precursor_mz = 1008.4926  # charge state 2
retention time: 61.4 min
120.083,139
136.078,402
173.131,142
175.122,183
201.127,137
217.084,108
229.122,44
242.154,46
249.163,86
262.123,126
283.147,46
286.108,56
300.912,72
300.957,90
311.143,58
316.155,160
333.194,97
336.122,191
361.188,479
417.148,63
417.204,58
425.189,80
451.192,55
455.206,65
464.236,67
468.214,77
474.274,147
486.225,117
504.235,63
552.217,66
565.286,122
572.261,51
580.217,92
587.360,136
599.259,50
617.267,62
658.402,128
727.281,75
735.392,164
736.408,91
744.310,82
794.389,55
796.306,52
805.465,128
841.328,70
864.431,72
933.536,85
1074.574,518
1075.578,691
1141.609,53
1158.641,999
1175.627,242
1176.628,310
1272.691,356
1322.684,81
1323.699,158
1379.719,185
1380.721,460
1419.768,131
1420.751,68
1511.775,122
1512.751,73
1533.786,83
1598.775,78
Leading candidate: GDYFNFNPQQFALIGER [0.90]
Theoretical neutral mass: 2014.9537 Da; Mass error: +8.4 ppm; Matched intensity: 42%; Bond coverage: 12 of 16; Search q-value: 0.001; Protein: Ribonuclease R (rnr, A0A1D2JW07); Location: 665-681; Organism: Brochothrix thermosphacta; Measured neutral mass: 2014.971 Da; Residues whose order the peaks leave open: G1-Y3, P8-Q9, G15-E16
Peak identities: 120.083: Imm-F; 136.078: Imm-Y; 175.122: y1+; 336.122: b3+; 361.188: y3+; 425.189: internal-YFN; 474.274: y4+; 572.261: internal-YFNF; 580.217: b5-NH3+; 587.360: y5+; 658.402: y6+; 727.281: b6-NH3+; 744.310: b6+; 805.465: y7+; 841.328: b7-NH3+; 933.536: y8+; 1141.609: y10-NH3+; 1158.641: y10+; 1272.691: y11+; 1419.768: y12+; 1533.786: y13+

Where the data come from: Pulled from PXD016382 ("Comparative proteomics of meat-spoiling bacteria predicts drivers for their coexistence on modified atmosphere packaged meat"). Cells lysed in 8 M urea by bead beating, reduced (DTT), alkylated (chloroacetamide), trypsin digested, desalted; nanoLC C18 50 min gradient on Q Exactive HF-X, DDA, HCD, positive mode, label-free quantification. Conditions of this sample: material: bacterial cells; medium: meat simulation medium; time: exponential growth phase. The protein sample was treated with trypsin for digestion. Tandem mass spectra were obtained on Q Exactive HF-X by means of HCD fragmentation.